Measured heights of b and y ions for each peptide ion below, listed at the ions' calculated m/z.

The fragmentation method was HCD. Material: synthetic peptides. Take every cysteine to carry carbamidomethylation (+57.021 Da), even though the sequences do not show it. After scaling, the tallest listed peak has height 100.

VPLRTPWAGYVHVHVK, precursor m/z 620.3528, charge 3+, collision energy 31
[147.113,42.99] <y1>;
[197.128,11.00] <b2>;
[246.181,6.00] <y2>;
[310.187,15.00] <y5^2+>;
[359.722,4.00] <y6^2+>;
[383.240,18.99] <y3>;
[425.750,4.00] <b7^2+>;
[441.253,5.00] <y7^2+>;
[461.269,6.00] <b8^2+>;
[469.764,6.00] <y8^2+>;
[482.309,12.00] <y4>;
[489.780,4.00] <b9^2+>;
[571.311,12.00] <b10^2+>;
[619.367,24.00] <y5>;
[620.846,100.00] <b11^2+>;
[689.375,16.00] <b12^2+>;
[718.436,13.00] <y6>;
[807.439,18.99] <b14^2+>;
[831.965,7.00] <y14^2+>;
[850.493,6.00] <b7>;
[880.491,50.00] <y15^2+>;
[881.499,21.00] <y7>;
[921.531,13.00] <b8>;
[938.521,27.00] <y8>;
[978.552,18.01] <b9>;
[1009.558,6.00] <y9>;
[1141.615,11.00] <b10>;
[1240.684,5.00] <b11>

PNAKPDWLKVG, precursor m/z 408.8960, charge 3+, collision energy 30
[175.108,100.00] <y2>;
[212.103,82.37] <b2>;
[283.140,47.07] <b3>;
[303.203,100.00] <y3>;
[312.161,41.19] <b6^2+>;
[405.201,23.54] <b7^2+>;
[407.727,41.19] <y7^2+>;
[411.235,47.07] <b4>;
[416.287,29.42] <y4>;
[461.743,17.65] <b8^2+>;
[471.774,23.54] <y8^2+>;
[507.293,17.65] <y9^2+>;
[525.790,11.77] <b9^2+>;
[564.314,47.07] <y10^2+>;
[602.366,23.54] <y5>;
[623.315,11.77] <b6>;
[717.393,17.65] <y6>;
[809.394,23.54] <b7>;
[814.446,82.37] <y7>;
[922.478,29.42] <b8>;
[942.541,11.77] <y8>

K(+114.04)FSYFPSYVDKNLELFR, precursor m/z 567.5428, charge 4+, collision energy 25
[175.119,2.00] <y1>;
[322.187,2.00] <y2>;
[390.214,4.00] <b2>;
[394.192,2.00] <b5^2+>;
[432.903,2.00] <y10^3+>;
[435.271,10.00] <y3>;
[442.719,2.00] <b6^2+>;
[460.272,4.00] <y7^2+>;
[477.246,4.00] <b3>;
[494.265,77.00] <y12^3+>;
[517.785,12.00] <y8^2+>;
[543.287,6.00] <y13^3+>;
[564.314,9.00] <y4>;
[567.319,73.00] <y9^2+>;
[640.309,56.01] <b4>;
[648.851,35.01] <y10^2+>;
[677.398,4.00] <y5>;
[692.367,43.99] <y11^2+>;
[740.893,100.00] <y12^2+>;
[787.377,54.98] <b5>;
[791.441,6.00] <y6>;
[795.883,2.00] <b12^2+>;
[814.428,4.00] <y13^2+>;
[919.536,2.00] <y7>;
[971.462,4.00] <b7>;
[1034.563,3.00] <y8>;
[1133.631,1.00] <y9>

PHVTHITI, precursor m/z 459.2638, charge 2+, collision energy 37
[132.102,20.00] <y1>;
[233.150,46.00] <y2>;
[235.119,100.00] <b2>;
[286.651,29.00] <b5^2+>;
[334.187,24.00] <b3>;
[343.193,3.00] <b6^2+>;
[393.716,3.00] <b7^2+>;
[435.235,24.00] <b4>;
[483.293,4.00] <y4>;
[572.294,56.98] <b5>;
[584.340,3.00] <y5>;
[685.378,4.00] <b6>;
[820.468,2.00] <y7>

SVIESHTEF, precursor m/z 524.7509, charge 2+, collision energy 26
[166.086,15.00] <y1>;
[187.108,49.00] <b2>;
[300.192,7.00] <b3>;
[429.234,2.00] <b4>;
[431.701,32.01] <y7^2+>;
[442.211,2.00] <b8^2+>;
[481.235,1.00] <y8^2+>;
[533.235,4.00] <y4>;
[620.267,17.00] <y5>;
[749.310,33.01] <y6>;
[754.373,2.00] <b7>;
[862.394,100.00] <y7>;
[883.416,11.00] <b8>

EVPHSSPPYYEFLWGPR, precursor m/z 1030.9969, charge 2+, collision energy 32
[175.119,3.00] <y1>;
[229.118,4.00] <b2>;
[272.172,2.00] <y2>;
[329.193,6.00] <y3>;
[463.230,6.00] <b4>;
[515.273,4.00] <y4>;
[550.262,5.00] <b5>;
[628.357,3.00] <y5>;
[637.294,4.00] <b6>;
[664.327,2.00] <y10^2+>;
[712.854,27.00] <y11^2+>;
[775.425,6.00] <y6>;
[868.415,10.00] <y14^2+>;
[904.468,5.00] <y7>;
[916.941,21.00] <y15^2+>;
[966.476,2.00] <y16^2+>;
[1067.531,5.00] <y8>;
[1230.594,3.00] <y9>;
[1327.647,21.00] <y10>;
[1424.700,100.00] <y11>;
[1511.732,35.01] <y12>;
[1598.764,38.99] <y13>;
[1735.823,6.00] <y14>;
[1832.875,2.00] <y15>

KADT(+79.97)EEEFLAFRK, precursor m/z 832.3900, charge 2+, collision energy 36
[147.113,46.55] <y1>;
[200.139,36.20] <b2>;
[315.166,56.90] <b3>;
[450.282,27.59] <y3>;
[521.319,60.35] <y4>;
[634.404,50.00] <y5>;
[781.472,67.21] <y6>;
[910.515,58.63] <y7>;
[1039.557,100.00] <y8>;
[1168.600,82.74] <y9>;
[1349.614,24.14] <y10>

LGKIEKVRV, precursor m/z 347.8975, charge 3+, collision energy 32
[171.113,3.00] <b2>;
[274.187,18.99] <y2>;
[299.208,18.99] <b3>;
[372.242,10.00] <y6^2+>;
[373.256,24.00] <y3>;
[412.292,2.00] <b4>;
[436.290,8.00] <y7^2+>;
[464.801,38.99] <y8^2+>;
[501.351,46.00] <y4>;
[630.393,100.00] <y5>;
[743.477,96.00] <y6>

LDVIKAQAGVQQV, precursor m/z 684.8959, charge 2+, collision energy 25
[118.086,4.00] <y1>;
[229.118,85.01] <b2>;
[246.145,100.00] <y2>;
[328.187,81.98] <b3>;
[374.203,54.00] <y3>;
[441.271,31.01] <b4>;
[448.764,8.00] <b9^2+>;
[473.272,4.00] <y4>;
[498.298,13.00] <b10^2+>;
[521.306,3.00] <y10^2+>;
[530.293,12.00] <y5>;
[562.327,27.00] <b11^2+>;
[569.366,8.00] <b5>;
[570.840,21.00] <y11^2+>;
[601.330,18.99] <y6>;
[626.356,41.99] <b12^2+>;
[640.403,15.00] <b6>;
[729.389,5.00] <y7>;
[768.461,24.00] <b7>;
[800.426,9.00] <y8>;
[839.499,23.00] <b8>;
[896.520,16.00] <b9>;
[928.521,22.00] <y9>;
[995.588,54.98] <b10>;
[1041.605,11.00] <y10>;
[1123.647,40.99] <b11>;
[1140.674,4.00] <y11>;
[1251.706,1.00] <b12>;
[1255.700,1.00] <y12>

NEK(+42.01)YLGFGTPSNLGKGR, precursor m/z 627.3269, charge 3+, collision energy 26
[175.119,1.00] <y1>;
[232.140,2.00] <y2>;
[244.093,12.00] <b2>;
[366.212,1.00] <y7^2+>;
[414.198,49.00] <b3>;
[414.738,50.98] <y8^2+>;
[417.257,9.00] <y4>;
[447.721,1.00] <b7^2+>;
[465.262,7.00] <y9^2+>;
[493.773,22.00] <y10^2+>;
[526.756,1.00] <b9^2+>;
[530.341,4.00] <y5>;
[567.307,22.00] <y11^2+>;
[577.262,18.01] <b4>;
[595.817,89.99] <y12^2+>;
[644.384,5.00] <y6>;
[652.359,79.00] <y13^2+>;
[690.346,7.00] <b5>;
[731.416,5.00] <y7>;
[733.891,100.00] <y14^2+>;
[747.367,9.00] <b6>;
[818.944,66.02] <y15^2+>;
[828.469,60.99] <y8>;
[883.465,4.00] <y16^2+>;
[894.436,3.00] <b7>;
[929.516,2.00] <y9>;
[951.457,4.00] <b8>;
[986.538,13.00] <y10>;
[1052.505,2.00] <b9>;
[1133.606,2.00] <y11>;
[1190.628,9.00] <y12>

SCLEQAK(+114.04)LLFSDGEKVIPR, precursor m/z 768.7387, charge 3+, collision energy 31
[175.119,10.00] <y1>;
[248.070,100.00] <b2>;
[272.172,34.01] <y2>;
[361.154,30.00] <b3>;
[385.256,27.00] <y3>;
[399.745,30.00] <y7^2+>;
[484.324,18.99] <y4>;
[490.197,16.00] <b4>;
[500.775,25.00] <y9^2+>;
[574.309,43.99] <y10^2+>;
[612.419,16.00] <y5>;
[630.851,33.01] <y11^2+>;
[687.393,50.00] <y12^2+>;
[689.292,10.00] <b6>;
[798.483,32.01] <y7>;
[808.462,47.00] <y13^2+>;
[843.981,60.01] <y14^2+>;
[908.010,60.99] <y15^2+>;
[913.510,22.00] <y8>;
[931.430,11.00] <b7>;
[972.531,83.01] <y16^2+>;
[1000.542,54.00] <y9>;
[1029.073,50.00] <y17^2+>;
[1044.514,7.00] <b8>;
[1147.611,50.00] <y10>;
[1157.598,10.00] <b9>;
[1260.695,34.01] <y11>;
[1373.779,16.00] <y12>

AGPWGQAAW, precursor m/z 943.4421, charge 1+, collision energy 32
[205.097,15.00] <y1>;
[226.119,27.00] <b3>;
[276.134,16.00] <y2>;
[412.198,25.00] <b4>;
[469.219,100.00] <b5>;
[597.278,52.98] <b6>;
[668.315,38.99] <b7>;
[739.352,33.01] <b8>;
[815.383,37.01] <y7>